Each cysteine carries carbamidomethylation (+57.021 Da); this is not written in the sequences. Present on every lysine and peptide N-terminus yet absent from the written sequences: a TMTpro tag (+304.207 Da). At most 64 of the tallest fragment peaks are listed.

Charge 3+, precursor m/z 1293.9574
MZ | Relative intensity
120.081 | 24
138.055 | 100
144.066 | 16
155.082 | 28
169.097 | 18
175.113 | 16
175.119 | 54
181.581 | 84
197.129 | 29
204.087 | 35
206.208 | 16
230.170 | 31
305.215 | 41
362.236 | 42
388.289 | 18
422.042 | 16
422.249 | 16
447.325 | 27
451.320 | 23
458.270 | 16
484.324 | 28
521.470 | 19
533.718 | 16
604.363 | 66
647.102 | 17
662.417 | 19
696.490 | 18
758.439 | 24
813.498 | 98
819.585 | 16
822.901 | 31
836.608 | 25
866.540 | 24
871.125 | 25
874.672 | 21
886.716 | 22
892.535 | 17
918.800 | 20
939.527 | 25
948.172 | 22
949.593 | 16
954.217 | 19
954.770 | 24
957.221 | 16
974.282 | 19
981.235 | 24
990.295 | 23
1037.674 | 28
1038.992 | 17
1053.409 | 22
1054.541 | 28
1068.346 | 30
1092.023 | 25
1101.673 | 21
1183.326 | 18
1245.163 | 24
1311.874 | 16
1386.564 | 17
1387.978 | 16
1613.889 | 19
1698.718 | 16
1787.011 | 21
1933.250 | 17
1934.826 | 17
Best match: GLEPGVFT(ph)LAEEDDEAEGAPGSPEREPPAILFR
How sure: 40%
Alternative assignments: GLEPGVFTLAEEDDEAEGAPGS(ph)PEREPPAILFR (confidence 20%); another sequence or form (confidence 40%)
Same sequence; the site is what is uncertain.
Observed mass: 3878.850 Da
Identified fragments, assuming the first:
- y1, 175.119
- y7, 813.498
- b1, 362.236
- b3, 604.363
- b5, 758.439
- a2, 447.325
- immonium F, 120.081
- tag ion, 305.215

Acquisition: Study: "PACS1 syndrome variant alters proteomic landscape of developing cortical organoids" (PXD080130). Organism(s): Homo sapiens. The digestion used trypsin. Recorded with HCD fragmentation (instrument: Orbitrap Fusion Lumos).